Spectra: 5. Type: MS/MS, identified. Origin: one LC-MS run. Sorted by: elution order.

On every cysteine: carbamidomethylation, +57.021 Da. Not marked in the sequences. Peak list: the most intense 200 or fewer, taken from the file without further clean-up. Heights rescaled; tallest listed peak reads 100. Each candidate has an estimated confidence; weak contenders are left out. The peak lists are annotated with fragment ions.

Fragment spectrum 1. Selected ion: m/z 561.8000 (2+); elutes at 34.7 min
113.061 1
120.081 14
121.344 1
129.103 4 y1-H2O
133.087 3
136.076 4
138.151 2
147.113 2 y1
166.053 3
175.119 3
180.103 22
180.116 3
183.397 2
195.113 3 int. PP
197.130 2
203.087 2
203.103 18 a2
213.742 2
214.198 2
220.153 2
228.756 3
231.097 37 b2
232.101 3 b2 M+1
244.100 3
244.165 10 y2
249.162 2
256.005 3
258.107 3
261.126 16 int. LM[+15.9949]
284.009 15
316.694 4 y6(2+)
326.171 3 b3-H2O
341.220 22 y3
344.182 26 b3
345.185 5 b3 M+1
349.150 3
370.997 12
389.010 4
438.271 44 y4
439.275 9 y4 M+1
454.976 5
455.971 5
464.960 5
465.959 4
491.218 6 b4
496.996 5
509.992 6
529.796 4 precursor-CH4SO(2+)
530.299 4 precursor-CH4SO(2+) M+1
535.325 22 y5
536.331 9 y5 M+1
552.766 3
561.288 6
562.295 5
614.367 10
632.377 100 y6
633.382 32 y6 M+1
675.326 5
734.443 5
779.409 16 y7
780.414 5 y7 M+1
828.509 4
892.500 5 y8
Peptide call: TELM[+15.9949]PPPPPK
Confidence: secure, 99%
Modified residues: oxidation on M4 | Elemental formula: C51H83N11O15S | Precursor mass error: +5.7 ppm

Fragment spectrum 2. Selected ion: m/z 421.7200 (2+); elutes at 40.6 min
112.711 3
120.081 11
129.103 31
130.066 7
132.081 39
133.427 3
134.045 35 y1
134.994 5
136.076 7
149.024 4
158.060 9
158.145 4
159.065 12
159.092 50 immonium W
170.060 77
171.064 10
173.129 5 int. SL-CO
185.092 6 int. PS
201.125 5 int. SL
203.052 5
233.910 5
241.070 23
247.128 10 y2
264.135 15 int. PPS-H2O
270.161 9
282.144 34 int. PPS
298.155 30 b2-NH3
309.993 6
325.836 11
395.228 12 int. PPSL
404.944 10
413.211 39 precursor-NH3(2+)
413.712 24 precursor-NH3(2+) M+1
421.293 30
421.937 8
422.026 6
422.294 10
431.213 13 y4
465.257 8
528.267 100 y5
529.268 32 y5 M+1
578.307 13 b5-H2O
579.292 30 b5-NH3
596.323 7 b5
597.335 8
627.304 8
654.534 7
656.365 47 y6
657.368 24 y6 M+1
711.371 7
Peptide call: WKPPSLN[+0.9840]
Confidence: probable, 90%
Modified residues: deamidation on N7 | Elemental formula: C40H59N9O11 | Precursor mass error: -9.4 ppm

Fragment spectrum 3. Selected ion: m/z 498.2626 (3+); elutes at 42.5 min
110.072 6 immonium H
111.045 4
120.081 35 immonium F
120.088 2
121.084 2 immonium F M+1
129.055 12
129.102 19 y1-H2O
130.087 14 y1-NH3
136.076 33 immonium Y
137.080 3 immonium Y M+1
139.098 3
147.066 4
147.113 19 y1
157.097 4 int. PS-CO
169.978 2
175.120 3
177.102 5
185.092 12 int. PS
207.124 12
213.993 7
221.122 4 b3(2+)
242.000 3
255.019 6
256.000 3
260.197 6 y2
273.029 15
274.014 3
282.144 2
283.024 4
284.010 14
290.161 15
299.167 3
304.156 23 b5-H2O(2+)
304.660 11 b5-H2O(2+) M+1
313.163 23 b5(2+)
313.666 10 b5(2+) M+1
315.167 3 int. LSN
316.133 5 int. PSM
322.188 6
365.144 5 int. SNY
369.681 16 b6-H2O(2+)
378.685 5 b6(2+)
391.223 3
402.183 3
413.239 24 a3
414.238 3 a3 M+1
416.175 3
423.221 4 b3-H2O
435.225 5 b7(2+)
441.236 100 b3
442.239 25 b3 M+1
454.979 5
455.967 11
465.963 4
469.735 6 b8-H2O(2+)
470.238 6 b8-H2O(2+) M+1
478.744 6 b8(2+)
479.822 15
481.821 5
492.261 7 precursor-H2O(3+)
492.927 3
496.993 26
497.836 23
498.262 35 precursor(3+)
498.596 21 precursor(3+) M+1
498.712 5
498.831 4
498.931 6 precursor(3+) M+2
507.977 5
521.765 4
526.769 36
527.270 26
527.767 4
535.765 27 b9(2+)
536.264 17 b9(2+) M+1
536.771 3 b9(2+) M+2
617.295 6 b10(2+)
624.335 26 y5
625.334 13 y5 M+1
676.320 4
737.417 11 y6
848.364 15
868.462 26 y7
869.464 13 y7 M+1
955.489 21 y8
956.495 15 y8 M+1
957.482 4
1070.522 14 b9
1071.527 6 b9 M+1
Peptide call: RFHPSMLSNYLK
Confidence: secure, 99%
Modified residues: none | Elemental formula: C68H105N19O17S | Precursor mass error: +0.2 ppm

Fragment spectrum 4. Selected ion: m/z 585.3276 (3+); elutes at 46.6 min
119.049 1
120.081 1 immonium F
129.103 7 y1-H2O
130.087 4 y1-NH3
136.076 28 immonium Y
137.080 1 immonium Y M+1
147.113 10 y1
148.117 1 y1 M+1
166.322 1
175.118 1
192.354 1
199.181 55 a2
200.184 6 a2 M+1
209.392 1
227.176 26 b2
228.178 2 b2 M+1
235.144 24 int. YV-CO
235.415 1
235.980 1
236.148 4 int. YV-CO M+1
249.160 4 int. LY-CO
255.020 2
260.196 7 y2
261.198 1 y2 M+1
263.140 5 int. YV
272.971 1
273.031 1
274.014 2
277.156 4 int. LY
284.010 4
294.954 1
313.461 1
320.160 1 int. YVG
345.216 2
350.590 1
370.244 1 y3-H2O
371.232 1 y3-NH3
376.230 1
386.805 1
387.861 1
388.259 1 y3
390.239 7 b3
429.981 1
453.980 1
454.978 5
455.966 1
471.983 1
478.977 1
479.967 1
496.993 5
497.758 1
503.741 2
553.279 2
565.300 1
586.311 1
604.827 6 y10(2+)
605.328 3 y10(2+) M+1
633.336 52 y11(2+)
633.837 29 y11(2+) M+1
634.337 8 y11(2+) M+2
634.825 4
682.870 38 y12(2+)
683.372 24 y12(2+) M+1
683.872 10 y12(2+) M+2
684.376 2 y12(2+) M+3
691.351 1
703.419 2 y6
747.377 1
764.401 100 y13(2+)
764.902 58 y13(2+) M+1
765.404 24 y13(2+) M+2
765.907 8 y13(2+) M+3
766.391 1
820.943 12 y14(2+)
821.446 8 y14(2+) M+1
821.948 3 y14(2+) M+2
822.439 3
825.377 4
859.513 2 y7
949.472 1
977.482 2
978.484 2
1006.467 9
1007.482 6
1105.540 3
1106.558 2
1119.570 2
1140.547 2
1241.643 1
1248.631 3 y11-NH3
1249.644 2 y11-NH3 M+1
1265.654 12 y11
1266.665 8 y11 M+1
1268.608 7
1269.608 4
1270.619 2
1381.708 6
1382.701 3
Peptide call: LLYVGGYERPFAQIK
Confidence: secure, 99%
Modified residues: none | Elemental formula: C84H128N20O21 | Precursor mass error: +2.7 ppm

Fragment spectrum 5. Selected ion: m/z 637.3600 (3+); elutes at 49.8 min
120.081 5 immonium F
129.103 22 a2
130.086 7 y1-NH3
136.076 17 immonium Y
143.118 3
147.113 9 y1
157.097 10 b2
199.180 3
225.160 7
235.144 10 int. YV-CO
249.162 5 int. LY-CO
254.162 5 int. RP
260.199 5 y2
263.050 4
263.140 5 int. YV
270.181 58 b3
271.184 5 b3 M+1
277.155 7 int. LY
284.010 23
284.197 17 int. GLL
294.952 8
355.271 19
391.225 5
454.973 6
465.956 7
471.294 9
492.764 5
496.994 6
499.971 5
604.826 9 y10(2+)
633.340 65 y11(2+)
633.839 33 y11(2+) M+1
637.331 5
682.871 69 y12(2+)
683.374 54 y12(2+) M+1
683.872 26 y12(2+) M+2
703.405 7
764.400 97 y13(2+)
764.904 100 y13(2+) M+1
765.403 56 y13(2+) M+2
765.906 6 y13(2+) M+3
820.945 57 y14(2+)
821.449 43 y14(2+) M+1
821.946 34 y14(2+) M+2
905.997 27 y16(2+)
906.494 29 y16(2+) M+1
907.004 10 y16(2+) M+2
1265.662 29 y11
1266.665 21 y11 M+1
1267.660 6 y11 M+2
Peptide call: VGLLYVGGYERPFAQIK
Confidence: probable, 90%
Modified residues: none | Elemental formula: C91H140N22O23 | Precursor mass error: +6.3 ppm

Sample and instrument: The biological source of the sample is Homo sapiens. The fragments were produced by HCD.